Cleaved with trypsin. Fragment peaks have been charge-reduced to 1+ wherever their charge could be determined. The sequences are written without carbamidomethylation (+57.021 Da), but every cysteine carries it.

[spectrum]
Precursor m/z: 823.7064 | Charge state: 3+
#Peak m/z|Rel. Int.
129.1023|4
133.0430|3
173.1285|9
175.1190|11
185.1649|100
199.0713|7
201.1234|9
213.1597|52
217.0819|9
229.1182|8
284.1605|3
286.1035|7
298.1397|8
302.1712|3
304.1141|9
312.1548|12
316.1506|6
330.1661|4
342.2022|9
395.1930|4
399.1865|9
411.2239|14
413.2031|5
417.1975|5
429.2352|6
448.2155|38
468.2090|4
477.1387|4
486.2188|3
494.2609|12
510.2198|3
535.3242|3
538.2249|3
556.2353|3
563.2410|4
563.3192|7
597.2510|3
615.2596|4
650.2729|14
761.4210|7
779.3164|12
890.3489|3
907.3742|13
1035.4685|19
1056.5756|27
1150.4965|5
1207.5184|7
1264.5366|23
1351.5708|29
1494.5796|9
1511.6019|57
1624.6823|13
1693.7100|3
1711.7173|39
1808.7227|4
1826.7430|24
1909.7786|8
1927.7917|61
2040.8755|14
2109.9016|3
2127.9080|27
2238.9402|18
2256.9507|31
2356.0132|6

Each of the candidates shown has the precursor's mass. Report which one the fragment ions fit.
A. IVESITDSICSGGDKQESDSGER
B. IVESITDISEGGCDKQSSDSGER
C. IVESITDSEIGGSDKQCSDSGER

Result: A, IVESITDSICSGGDKQESDSGER.

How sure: 99%
Peak identities: 133.0430: C(cam) immonium, 173.1285: internal-SI-28, 175.1190: y1, 185.1649: a2, 199.0713: internal-ES-18, 201.1234: internal-SI, 213.1597: b2, 217.0819: internal-ES, 229.1182: internal-VE, 284.1605: internal-SIT-18, 286.1035: internal-TDS-18, 298.1397: internal-VES-18, 302.1712: internal-SIT, 304.1141: internal-TDS, 312.1548: internal-ESI-18, 316.1506: internal-VES, 330.1661: internal-ESI, 342.2022: b3, 411.2239: b4-18, 417.1975: internal-SITD, 429.2352: b4, 448.2155: y4, 563.2410: y5, 650.2729: y6, 779.3164: y7, 890.3489: y8-17, 907.3742: y8, 1035.4685: y9, 1150.4965: y10, 1207.5184: y11, 1264.5366: y12, 1351.5708: y13, 1494.5796: y14-17, 1511.6019: y14, 1624.6823: y15, 1693.7100: y16-18, 1711.7173: y16, 1808.7227: y17-18, 1826.7430: y17, 1909.7786: y18-18, 1927.7917: y18, 2040.8755: y19, 2109.9016: y20-18, 2127.9080: y20, 2238.9402: y21-18, 2256.9507: y21, 2356.0132: y22